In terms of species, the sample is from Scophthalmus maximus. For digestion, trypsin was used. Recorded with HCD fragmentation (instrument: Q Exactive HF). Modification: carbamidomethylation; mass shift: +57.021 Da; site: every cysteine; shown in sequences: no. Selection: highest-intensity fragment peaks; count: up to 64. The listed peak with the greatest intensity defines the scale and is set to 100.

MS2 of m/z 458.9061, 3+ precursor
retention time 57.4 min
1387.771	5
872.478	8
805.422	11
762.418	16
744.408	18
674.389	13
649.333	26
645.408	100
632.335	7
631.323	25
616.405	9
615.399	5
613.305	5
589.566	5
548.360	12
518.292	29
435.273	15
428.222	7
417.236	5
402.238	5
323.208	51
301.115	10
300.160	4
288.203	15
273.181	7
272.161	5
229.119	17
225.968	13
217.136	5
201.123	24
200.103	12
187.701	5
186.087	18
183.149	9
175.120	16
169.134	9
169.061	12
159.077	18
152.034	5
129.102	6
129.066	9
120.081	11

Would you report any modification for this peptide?
No, nothing to report.

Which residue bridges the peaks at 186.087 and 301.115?
A gap of 115.028 fits aspartate (D), residue mass 115.027.

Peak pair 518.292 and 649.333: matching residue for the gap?
For a gap of 131.041, the match is methionine (M), with residue mass 131.040.

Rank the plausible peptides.
GQDLAQLMTEIR (confidence 99%)

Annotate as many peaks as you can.
169.06 = b2-NH3, 175.12 = y1, 186.09 = b2, 288.20 = y2, 301.12 = b3, 518.29 = y4, 631.32 = y5-H2O, 649.33 = y5, 744.41 = y6-H2O, 762.42 = y6

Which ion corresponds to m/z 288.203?
The ion observed at m/z 288.203 is y2. It represents the last 2 residues (IR), charge 1+.

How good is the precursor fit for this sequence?
With a calculated m/z of 458.9064, the error comes to -0.6 ppm.

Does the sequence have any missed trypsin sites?
Missed sites: 0.